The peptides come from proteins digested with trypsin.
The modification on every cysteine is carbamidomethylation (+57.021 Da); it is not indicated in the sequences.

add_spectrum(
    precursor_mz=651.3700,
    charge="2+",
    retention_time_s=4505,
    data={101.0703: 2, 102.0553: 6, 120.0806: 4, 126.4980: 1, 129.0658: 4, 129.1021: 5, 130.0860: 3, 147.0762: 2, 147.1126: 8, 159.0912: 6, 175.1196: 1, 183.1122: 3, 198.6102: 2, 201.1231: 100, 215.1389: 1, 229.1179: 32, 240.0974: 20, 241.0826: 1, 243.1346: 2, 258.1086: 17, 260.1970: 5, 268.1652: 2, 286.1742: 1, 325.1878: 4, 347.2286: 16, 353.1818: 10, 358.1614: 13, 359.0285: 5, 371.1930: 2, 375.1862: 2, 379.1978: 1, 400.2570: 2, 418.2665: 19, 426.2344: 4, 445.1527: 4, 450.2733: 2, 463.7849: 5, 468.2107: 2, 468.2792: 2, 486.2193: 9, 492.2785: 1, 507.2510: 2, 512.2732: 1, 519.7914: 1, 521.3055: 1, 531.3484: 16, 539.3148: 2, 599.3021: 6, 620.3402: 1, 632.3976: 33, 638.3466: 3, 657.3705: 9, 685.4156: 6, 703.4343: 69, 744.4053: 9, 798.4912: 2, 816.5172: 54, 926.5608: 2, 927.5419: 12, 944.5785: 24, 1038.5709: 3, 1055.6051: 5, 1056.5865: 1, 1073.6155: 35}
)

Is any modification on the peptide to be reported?
No, there is none to report.

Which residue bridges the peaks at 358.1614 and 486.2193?
The gap equals 128.0579 and corresponds to glutamine (Q), which has a residue mass of 128.0586.

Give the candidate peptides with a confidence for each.
DIEQLATIASLK, 99%

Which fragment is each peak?
201.1231 = a2 | 703.4343 = y7 | 816.5172 = y8 | 1073.6155 = y10 | 632.3976 = y6 | 229.1179 = b2 | 944.5785 = y9 | 240.0974 = internal-EQ-18 | 418.2665 = y4 | 258.1086 = internal-EQ | 531.3484 = y5 | 347.2286 = y3 | 358.1614 = b3 | 927.5419 = y9-17 | 353.1818 = internal-IEQ-18 | 486.2193 = b4 | 147.1126 = y1 | 599.3021 = b5 | 102.0553 = imm(E) | 1055.6051 = y10-18 | 129.1021 = y1-18 | 463.7849 = y9-18^2+ | 260.1970 = y2 | 130.0860 = y1-17 | 268.1652 = internal-LAT-18 | 926.5608 = y9-18 | 371.1930 = internal-IEQ | 468.2107 = b4-18 | 243.1346 = internal-IE | 101.0703 = imm(Q) | 400.2570 = y4-18 | 1056.5865 = y10-17 | 215.1389 = internal-TI | 286.1742 = internal-LAT

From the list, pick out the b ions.
b2, b3, b4 and b5.

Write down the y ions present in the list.
y1, y2, y3, y4, y5, y6, y7, y8, y9 and y10.

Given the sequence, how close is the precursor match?
+1.2 ppm, based on a calculated m/z of 651.3692.